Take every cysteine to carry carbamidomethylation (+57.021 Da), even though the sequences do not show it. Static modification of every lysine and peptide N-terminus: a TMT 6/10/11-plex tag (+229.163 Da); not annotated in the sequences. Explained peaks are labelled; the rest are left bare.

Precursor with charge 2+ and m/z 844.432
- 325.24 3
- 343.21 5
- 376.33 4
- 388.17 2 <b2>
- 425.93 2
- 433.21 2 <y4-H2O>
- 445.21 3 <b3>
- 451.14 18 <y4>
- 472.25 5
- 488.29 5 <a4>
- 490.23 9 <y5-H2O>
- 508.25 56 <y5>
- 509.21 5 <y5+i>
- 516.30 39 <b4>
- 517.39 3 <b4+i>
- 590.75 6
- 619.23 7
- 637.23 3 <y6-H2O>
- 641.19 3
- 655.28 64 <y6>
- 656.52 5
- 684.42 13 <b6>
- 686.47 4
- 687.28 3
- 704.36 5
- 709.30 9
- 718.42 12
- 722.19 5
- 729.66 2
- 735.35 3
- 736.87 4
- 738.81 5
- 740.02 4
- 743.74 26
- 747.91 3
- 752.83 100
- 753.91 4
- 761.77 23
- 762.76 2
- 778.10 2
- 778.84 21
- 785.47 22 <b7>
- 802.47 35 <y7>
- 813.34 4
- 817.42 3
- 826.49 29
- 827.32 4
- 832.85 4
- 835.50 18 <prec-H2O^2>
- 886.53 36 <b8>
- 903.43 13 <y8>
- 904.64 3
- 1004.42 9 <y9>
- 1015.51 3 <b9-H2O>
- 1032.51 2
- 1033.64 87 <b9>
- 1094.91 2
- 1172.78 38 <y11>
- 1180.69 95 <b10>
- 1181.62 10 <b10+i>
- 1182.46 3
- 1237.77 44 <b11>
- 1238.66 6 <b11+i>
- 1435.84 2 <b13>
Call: ASGAPATTFFGPTSF
Estimated probability: 0.99
Alternatives: none in contention
Formula: C76[13C]4H115N16[15N]O23 | Calculated mass: 1686.8456 Da | Matched intensity: 66% | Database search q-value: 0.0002 | Species: Paratrimastix pyriformis | Observed mass: 1686.849 Da

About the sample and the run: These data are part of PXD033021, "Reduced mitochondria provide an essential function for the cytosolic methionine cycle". In terms of species, the sample is from Paratrimastix pyriformis. Sample details: material: cells; tmt channels: differential centrifugation subcellular fractions (LOPIT). The protease here was trypsin. Run on Orbitrap Fusion, fragmented with CID. Low-resolution MS/MS; allow 0.5 m/z on fragment masses.